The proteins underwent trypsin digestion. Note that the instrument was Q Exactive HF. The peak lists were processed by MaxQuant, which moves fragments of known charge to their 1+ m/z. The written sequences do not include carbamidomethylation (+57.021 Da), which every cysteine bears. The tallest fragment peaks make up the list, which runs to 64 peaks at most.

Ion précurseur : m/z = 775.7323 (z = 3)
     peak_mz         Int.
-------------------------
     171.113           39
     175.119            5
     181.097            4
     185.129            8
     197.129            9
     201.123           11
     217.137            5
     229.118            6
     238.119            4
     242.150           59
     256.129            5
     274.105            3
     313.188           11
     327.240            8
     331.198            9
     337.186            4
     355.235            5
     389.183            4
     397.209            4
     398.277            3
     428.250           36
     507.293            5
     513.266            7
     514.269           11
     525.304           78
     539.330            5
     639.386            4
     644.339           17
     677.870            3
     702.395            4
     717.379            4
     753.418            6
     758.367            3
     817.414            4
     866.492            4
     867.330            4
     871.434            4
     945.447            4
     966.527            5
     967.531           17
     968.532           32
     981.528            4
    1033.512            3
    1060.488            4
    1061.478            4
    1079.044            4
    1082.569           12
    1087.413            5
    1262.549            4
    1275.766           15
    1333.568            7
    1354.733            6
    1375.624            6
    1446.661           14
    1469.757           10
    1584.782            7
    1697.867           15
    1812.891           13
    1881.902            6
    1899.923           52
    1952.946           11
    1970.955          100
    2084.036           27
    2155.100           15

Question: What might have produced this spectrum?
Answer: GLAIASDLDDGSKTDIDLPPPSK, confident

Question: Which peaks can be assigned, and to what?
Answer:
y3 +PSK: 331.198
y4 +P: 428.250
y5 +P: 525.304
y7 +DL: 753.418
y8 +I: 866.492
y9 +D: 981.528
y10 +T: 1082.569
y13 +GSK: 1354.733
y13(2+): 677.870
y14 +D: 1469.757
y15 +D: 1584.782
y16 +L: 1697.867
y17 +D: 1812.891
y18 +S: 1899.923
y19 +A: 1970.955
y20 +I: 2084.036
y21 +A: 2155.100
b2 +GL: 171.113
b3 +A: 242.150
b4 +I: 355.235
y3-H2O: 313.188
y5-H2O: 507.293
y18-H2O: 1881.902
y19-H2O: 1952.946
y20-H2O(2+): 1033.512
a4: 327.240
int. LA: 185.129
int. DL-CO: 201.123
int. DL: 229.118
int. ASD: 274.105

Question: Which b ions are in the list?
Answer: b2, b3 and b4.

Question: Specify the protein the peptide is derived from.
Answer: Tricalbin (SMACR_02980, A0A8S8ZX74), residues 75 to 97.

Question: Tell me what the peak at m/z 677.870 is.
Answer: m/z 677.870, ion y13(2+), the last 13 residues (GSKTDIDLPPPSK), charge 2+.

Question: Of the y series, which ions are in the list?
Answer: y3, y4, y5, y7, y8, y9, y10, y13, y14, y15, y16, y17, y18, y19, y20 and y21.